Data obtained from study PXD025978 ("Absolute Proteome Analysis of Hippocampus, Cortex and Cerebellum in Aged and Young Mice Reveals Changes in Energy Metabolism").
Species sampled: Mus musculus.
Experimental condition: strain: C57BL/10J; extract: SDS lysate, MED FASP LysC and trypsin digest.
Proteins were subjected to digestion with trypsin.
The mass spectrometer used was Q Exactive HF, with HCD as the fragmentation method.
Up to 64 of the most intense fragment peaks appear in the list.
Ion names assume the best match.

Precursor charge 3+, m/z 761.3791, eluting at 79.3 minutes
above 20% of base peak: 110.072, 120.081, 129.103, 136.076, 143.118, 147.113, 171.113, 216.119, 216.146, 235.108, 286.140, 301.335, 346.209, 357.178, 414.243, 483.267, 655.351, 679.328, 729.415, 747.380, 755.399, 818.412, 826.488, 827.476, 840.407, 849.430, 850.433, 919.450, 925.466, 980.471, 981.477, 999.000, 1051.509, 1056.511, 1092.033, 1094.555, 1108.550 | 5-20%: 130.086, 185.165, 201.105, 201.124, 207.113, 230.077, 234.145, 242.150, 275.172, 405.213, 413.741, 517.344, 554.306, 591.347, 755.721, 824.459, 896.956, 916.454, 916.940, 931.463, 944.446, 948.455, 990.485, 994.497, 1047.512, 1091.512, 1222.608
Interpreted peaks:
- y1, 147.113
- y3, 275.172
- y4, 346.209
- y5, 483.267
- y6, 554.306
- y7, 655.351
- y8, 818.412
- y11, 1091.512
- y16^2+, 840.407
- y17^2+, 896.956
- y18^2+, 925.466
- y19^2+, 999.000
- y20^2+, 1056.511
- y21^2+, 1092.033
- b2, 171.113
- b3, 286.140
- y1-H2O, 129.103
- y1-NH3, 130.086
- y2-NH3, 201.124
- y18-H2O^2+, 916.454
- y19-NH3^2+, 990.485
- y20-H2O^2+, 1047.512
- a2, 143.118
- FGLS internal, 405.213
- GLSR internal, 414.243
- imm(H), 110.072
- imm(F), 120.081
- imm(Y), 136.076
Peptide matches:
- VADFGLSRLMTGDTYTAHAGAK	99%
Mods: none
Theoretical neutral mass: 2281.1161 Da
Precursor mass error: -0.3 ppm
Bond coverage: 14 of 21
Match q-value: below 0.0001
Observed mass: 2281.115 Da
Order taken from the database: S7-T11, G12-T14, G20-A21
Looks chimeric with: ADIGIAMGISGSDVSK, 2+, precursor 760.89. Ions: y2 234.145, b4 357.178, y7 679.328, y9 849.430, y10 980.471, y11 1051.509